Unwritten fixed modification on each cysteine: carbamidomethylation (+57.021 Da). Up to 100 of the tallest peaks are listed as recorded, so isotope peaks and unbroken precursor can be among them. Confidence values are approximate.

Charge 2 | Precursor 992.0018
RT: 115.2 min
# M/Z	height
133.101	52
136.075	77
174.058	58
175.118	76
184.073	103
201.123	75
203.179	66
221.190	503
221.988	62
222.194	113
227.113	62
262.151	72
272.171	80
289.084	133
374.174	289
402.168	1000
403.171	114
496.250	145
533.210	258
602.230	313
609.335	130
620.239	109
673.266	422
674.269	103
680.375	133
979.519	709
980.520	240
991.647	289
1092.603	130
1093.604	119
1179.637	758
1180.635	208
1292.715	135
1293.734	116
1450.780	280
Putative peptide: (ac)-MDLMSALSLGELALSFSR (prob. 0.99)
Mods: acetylation on the N-terminus
Chemical formula: C86H143N21O28S2
Calculated monoisotopic mass: 1981.9853 Da
Mass error: +1.9 ppm
Bonds covered: 14 of 17
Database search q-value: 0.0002
Taxon: Mus musculus
Peak annotations:
175.118 y1
262.151 y2
496.250 y4
609.335 y5
680.375 y6
979.519 y9
1092.603 y10
1179.637 y11
1292.715 y12
1450.780 y14
174.058 b1
289.084 b2
402.168 b3
533.210 b4
620.239 b5
602.230 b5-H2O
673.266 b6-H2O
374.174 a3
201.123 LS internal
403.171 b3 M+1
674.269 b6-H2O M+1
980.520 y9 M+1
1093.604 y10 M+1
1180.635 y11 M+1

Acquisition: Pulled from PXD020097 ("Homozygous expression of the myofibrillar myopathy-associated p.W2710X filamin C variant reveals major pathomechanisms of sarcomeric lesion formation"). The sample was sourced from Mus musculus. Sample conditions: material: soleus muscle fiber sarcoplasm, laser-microdissected; extract: tryptic digest. Enzyme used for proteolysis: trypsin. Instrument | Q Exactive.